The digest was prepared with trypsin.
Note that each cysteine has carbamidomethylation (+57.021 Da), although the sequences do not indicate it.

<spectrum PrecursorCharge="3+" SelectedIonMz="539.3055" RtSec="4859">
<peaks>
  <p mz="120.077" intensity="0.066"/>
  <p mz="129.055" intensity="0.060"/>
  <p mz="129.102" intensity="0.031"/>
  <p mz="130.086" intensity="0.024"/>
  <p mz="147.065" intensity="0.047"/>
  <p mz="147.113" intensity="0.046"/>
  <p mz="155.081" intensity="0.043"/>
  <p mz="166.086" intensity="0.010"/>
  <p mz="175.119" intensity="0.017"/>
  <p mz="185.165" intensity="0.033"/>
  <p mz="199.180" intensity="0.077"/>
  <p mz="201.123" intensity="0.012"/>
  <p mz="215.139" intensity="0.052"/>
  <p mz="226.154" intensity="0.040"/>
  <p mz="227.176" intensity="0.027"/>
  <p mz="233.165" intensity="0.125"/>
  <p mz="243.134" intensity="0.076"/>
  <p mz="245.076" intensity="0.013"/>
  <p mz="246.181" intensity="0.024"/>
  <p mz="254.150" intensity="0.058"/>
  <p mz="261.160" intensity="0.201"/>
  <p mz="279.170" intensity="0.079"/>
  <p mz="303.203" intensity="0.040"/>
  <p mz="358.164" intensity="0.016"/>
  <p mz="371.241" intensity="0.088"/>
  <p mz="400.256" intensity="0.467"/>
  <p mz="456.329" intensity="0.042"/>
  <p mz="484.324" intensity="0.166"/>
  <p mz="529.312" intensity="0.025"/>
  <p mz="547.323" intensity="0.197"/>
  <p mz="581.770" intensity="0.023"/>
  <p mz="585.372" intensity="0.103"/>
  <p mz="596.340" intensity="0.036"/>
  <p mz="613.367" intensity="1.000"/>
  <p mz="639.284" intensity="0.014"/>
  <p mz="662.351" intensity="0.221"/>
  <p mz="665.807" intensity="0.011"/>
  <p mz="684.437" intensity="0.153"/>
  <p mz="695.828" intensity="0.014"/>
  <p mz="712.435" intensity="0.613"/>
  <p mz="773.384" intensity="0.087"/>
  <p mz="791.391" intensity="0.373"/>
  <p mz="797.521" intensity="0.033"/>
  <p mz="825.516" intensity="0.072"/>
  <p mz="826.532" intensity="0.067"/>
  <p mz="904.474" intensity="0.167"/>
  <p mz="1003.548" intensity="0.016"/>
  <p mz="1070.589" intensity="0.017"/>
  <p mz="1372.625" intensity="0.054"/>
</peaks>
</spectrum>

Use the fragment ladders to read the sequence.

Given a precursor m/z of 539.3055 and a charge of 3+, the neutral mass equals 1614.895 Da.

y series, reading in from the C-terminus, initial value water plus a proton (19.018):
y1 147.113: +128.095 = K
y2 246.181: +99.068 = V
y3 303.203: +57.022 = G
y4 400.256: +97.053 = P
y5 547.323: +147.067 = F
y6 662.351: +115.028 = D
y7 791.391: +129.040 = E
y8 904.474: +113.083 = L/I
y9 1003.548: +99.074 = V
Last y -> MH+ (whole peptide): 612.35 = a stretch that the mass alone does not identify

b fragments, read from the N-terminus, starting with one proton (1.007):
b? 371.241: +370.234 = a stretch that the mass alone does not identify
b? 484.324: +113.083 = L/I
b? 613.367: +129.043 = E
b? 712.435: +99.068 = V
b? 825.516: +113.081 = L/I

From these steps alone: (370.234 Da)LEVLEDFPGVK. Read L as L or I.

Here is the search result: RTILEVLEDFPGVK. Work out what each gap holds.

- RTI: calculated 370.233, observed 370.234
The whole peptide comes to 1614.898 Da, against 1614.895 measured.

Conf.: 99%
Peak assignments: 613.367 -> b5; 712.435 -> b6; 400.256 -> y4; 791.391 -> y7; 662.351 -> y6; 547.323 -> y5; 904.474 -> y8; 484.324 -> b4; 684.437 -> a6; 585.372 -> a5; 371.241 -> b3; 773.384 -> y7-H2O; 199.180 -> internal IL-CO; 243.134 -> internal LE; 825.516 -> b7; 254.150 -> internal PGV; 215.139 -> internal TI; 147.113 -> y1; 155.081 -> internal PG; 456.329 -> a4; 303.203 -> y3; 596.340 -> b5-NH3; 797.521 -> a7; 129.102 -> y1-H2O; 227.176 -> internal IL; 246.181 -> y2; 130.086 -> y1-NH3; 1003.548 -> y9; 358.164 -> internal LED; 245.076 -> internal ED